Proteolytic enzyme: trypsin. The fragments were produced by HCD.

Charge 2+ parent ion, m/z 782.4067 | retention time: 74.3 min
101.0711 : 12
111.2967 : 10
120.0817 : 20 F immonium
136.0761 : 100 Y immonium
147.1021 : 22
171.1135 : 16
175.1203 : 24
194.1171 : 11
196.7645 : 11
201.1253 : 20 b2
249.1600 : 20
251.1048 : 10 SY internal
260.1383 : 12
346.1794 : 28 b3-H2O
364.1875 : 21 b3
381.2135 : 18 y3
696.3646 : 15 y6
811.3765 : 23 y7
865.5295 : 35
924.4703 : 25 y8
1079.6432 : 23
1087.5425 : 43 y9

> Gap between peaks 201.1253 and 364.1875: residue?
The spacing comes out at 163.0622. That corresponds to tyrosine (Y), residue mass 163.0633.

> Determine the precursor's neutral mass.
1562.799 Da = 2 × (m/z − 1.00728).

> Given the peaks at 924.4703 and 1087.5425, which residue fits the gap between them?
Difference 163.0722, in line with tyrosine (Y) (residue mass 163.0633).

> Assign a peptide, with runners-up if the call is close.
LSYIYLN[Deamidated]SDIFSK
Match probability: 0.98
Alternatives: none